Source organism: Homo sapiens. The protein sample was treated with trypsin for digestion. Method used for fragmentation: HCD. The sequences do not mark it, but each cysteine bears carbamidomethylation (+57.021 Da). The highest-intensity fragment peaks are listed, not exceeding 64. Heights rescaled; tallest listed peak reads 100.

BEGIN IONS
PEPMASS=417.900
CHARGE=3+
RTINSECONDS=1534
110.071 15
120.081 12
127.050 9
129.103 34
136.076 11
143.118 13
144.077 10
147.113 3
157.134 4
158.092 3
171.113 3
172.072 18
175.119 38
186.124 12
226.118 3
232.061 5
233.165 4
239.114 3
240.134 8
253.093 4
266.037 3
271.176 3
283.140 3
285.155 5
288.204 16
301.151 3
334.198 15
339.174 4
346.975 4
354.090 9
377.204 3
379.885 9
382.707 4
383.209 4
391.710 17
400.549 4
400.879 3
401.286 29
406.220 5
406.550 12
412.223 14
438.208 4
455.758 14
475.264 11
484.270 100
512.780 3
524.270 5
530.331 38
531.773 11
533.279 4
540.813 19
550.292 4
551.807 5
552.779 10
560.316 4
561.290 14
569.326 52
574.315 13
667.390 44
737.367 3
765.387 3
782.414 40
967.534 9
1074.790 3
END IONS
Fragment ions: 175.12: y(1) | 288.20: y(2) | 401.29: y(3) | 530.33: y(4) | 667.39: y(5) | 334.20: y(5)^2 | 782.41: y(6) | 391.71: y(6)^2 | 455.76: y(7)^2 | 967.53: y(8) | 484.27: y(8)^2 | 540.81: y(9)^2 | 569.33: y(10)^2 | 379.89: y(10)^3 | 172.07: b(2) | 285.16: b(3) | 158.09: y(1)-NH3 | 271.18: y(2)-NH3 | 765.39: y(6)-NH3 | 382.71: y(6)-H2O^2 | 475.26: y(8)-H2O^2 | 560.32: y(10)-H2O^2 | 144.08: a(2) | 412.22: precursor-NH3^3 | 143.12: internal GL-CO | 171.11: internal GL | 186.12: internal GK | 253.09: internal DH | 301.15: internal GKD | 438.21: internal GKDH | 110.07: Imm-H
Assignment: NGLGKDHEILR 99%
Calculated monoisotopic mass: 1250.6731 Da | Explained intensity: 72% | Organism: Homo sapiens | Observed mass: 1250.678 Da | Residues whose order the peaks leave open: none